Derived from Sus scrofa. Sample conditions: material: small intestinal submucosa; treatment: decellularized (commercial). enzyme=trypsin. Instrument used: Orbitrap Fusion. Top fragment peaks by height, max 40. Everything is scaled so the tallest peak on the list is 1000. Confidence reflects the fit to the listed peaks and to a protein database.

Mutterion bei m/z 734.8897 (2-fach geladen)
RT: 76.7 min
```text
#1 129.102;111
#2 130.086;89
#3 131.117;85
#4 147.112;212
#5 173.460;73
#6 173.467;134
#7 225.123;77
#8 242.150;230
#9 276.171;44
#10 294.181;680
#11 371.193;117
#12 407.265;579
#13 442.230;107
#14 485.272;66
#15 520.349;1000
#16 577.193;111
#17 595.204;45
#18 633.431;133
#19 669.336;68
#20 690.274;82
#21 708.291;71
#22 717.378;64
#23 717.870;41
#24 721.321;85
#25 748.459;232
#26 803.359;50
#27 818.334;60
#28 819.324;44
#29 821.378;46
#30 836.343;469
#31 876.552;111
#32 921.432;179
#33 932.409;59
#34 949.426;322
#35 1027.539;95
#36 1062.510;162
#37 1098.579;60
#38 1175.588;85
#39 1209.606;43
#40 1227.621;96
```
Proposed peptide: LQEAC[+47.9847]KDILLFK (probable)
Modifications: trioxidation on C5
Monoisotopic mass: 1467.7643 Da
Intensity explained: 86%
Bonds covered: 10 of 11
Measured neutral mass: 1467.765 Da
Peak annotations: 147.112 y1 +K, 294.181 y2 +F, 407.265 y3 +L, 520.349 y4 +L, 633.431 y5 +I, 748.459 y6 +D, 876.552 y7 +K, 1027.539 y8 +C[+47.9847], 1098.579 y9 +A, 1227.621 y10 +E, 242.150 b2 +LQ, 371.193 b3 +E, 442.230 b4 +A, 721.321 b6 +C[+47.9847]K, 836.343 b7 +D, 949.426 b8 +I, 1062.510 b9 +L, 1175.588 b10 +L, 129.102 y1-H2O, 130.086 y1-NH3, 276.171 y2-H2O, 1209.606 y10-H2O, 669.336 y11-H2O++, 225.123 b2-NH3, 818.334 b7-H2O, 819.324 b7-NH3, 932.409 b8-NH3, 921.432 a8